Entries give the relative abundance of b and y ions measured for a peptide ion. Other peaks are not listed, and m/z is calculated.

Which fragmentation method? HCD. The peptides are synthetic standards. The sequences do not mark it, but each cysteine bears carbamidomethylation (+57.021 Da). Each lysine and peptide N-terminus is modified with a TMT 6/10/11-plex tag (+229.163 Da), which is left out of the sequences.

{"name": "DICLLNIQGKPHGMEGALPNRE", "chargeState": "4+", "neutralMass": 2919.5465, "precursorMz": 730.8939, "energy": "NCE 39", "peaks": [[1307.616, 140, "y12"], [1210.563, 30, "y11"], [1095.586, 10, "y18^2"], [1073.504, 150, "y10"], [1071.607, 20, "b7"], [1039.044, 20, "y17^2"], [1016.483, 40, "y9"], [982.023, 20, "y16^2"], [958.523, 190, "b6"], [925.481, 40, "y15^2"], [885.442, 80, "y8"], [861.451, 100, "y14^2"], [844.480, 210, "b5"], [832.941, 20, "y13^2"], [807.476, 50, "b10^2"], [756.400, 220, "y7"], [741.399, 10, "b16^3"], [731.396, 699, "b4"], [699.378, 40, "y6"], [654.312, 20, "y12^2"], [635.698, 10, "b13^3"], [628.341, 70, "y5"], [618.312, 999, "b3"], [605.785, 40, "y11^2"], [515.257, 260, "y4"], [458.281, 460, "b2"], [418.204, 20, "y3"], [345.197, 410, "b1"], [304.162, 40, "y2"], [258.132, 10, "y4^2"], [148.060, 30, "y1"]]}

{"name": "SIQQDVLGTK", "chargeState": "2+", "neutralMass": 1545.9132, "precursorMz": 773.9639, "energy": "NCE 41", "peaks": [[1230.725, 20, "y9"], [1171.652, 20, "b9"], [1117.641, 40, "y8"], [1070.604, 50, "b8"], [1013.583, 100, "b7"], [989.583, 70, "y7"], [900.499, 250, "b6"], [861.524, 100, "y6"], [801.430, 999, "b5"], [746.497, 250, "y5"], [686.403, 120, "b4"], [647.429, 250, "y4"], [558.345, 350, "b3"], [534.345, 500, "y3"], [477.323, 170, "y2"], [430.286, 440, "b2"], [376.276, 330, "y1"], [317.202, 829, "b1"]]}

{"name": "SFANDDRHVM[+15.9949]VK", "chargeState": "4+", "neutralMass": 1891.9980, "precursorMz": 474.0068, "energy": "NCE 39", "peaks": [[1035.506, 30, "b7"], [879.405, 80, "b6"], [764.378, 220, "b5"], [715.375, 20, "y10^2"], [709.838, 20, "b10^2"], [679.856, 60, "y9^2"], [649.351, 70, "b4"], [636.320, 150, "b9^2"], [622.835, 130, "y8^2"], [586.786, 779, "b8^2"], [565.321, 60, "y7^2"], [535.308, 300, "b3"], [518.256, 649, "b7^2"], [507.808, 40, "y6^2"], [475.344, 689, "y2"], [464.271, 669, "b2"], [453.573, 20, "y9^3"], [429.757, 30, "y5^2"], [424.549, 20, "b9^3"], [415.559, 40, "y8^3"], [391.526, 110, "b8^3"], [377.216, 90, "y7^3"], [376.276, 999, "y1"], [361.228, 10, "y4^2"], [338.874, 20, "y6^3"], [317.202, 500, "b1"], [311.693, 30, "y3^2"]]}

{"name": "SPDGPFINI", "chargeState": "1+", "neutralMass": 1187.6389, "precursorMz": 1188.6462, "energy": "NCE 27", "peaks": [[1057.552, 200, "b8"], [943.509, 410, "b7"], [872.451, 490, "y8"], [830.425, 200, "b6"], [683.356, 30, "b5"], [660.372, 50, "y6"], [603.350, 20, "y5"], [586.303, 110, "b4"], [529.282, 999, "b3"], [317.202, 160, "b1"]]}

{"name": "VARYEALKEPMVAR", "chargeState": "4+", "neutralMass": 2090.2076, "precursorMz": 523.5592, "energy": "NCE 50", "peaks": [[1032.604, 40, "b7"], [919.520, 20, "b6"], [881.995, 10, "y13^2"], [848.483, 30, "b5"], [622.373, 20, "y9^2"], [586.855, 20, "y8^2"], [573.318, 500, "y5"], [556.377, 20, "b3"], [530.313, 20, "y7^2"], [516.806, 60, "b7^2"], [506.973, 110, "b9^3"], [476.265, 90, "y4"], [463.959, 110, "b8^3"], [460.264, 90, "b6^2"], [424.745, 160, "b5^2"], [400.276, 210, "b2"], [360.224, 20, "b4^2"], [345.224, 100, "y3"], [329.239, 380, "b1"], [287.163, 20, "y5^2"], [278.692, 170, "b3^2"], [246.156, 150, "y2"], [175.119, 999, "y1"]]}

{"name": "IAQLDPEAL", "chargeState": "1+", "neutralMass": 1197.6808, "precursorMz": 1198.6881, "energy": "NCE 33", "peaks": [[1067.593, 50, "b8"], [996.556, 80, "b7"], [867.514, 10, "b6"], [770.461, 999, "b5"], [655.434, 160, "b4"], [544.261, 10, "y5"], [542.350, 340, "b3"], [429.234, 50, "y4"], [414.291, 180, "b2"], [343.254, 180, "b1"]]}